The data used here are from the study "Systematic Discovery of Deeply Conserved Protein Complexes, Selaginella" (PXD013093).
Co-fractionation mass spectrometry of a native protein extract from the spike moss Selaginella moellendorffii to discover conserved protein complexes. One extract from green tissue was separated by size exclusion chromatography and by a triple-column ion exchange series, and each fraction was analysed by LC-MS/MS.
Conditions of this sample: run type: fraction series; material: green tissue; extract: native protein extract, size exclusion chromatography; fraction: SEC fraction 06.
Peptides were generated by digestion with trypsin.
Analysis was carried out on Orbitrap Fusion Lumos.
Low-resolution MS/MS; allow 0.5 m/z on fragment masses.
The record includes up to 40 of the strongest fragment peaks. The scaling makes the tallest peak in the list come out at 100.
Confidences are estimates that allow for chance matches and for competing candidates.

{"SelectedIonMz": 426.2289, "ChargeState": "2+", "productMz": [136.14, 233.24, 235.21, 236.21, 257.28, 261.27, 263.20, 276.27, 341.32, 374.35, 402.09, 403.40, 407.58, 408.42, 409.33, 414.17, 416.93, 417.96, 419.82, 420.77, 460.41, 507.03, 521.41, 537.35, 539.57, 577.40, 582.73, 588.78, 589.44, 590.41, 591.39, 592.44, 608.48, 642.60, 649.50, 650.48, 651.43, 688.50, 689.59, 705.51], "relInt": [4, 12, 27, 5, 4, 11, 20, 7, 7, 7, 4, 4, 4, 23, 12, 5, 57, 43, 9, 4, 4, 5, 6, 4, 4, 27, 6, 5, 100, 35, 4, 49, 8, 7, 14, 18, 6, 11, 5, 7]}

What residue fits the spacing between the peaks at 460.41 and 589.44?
Taking the difference yields 129.03, in agreement with glutamate (E), residue mass 129.04.

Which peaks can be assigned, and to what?
460.41 (y4), 589.44 (y5), 688.50 (y6), 263.20 (b2), 705.51 (b6), 374.35 (b3-H2O), 235.21 (a2), 416.93 (precursor-H2O^2+), 590.41 (y5 13C), 689.59 (y6 13C)

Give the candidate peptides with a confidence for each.
1) YVEDVVK - 0.99

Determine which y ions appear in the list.
y4, y5 and y6.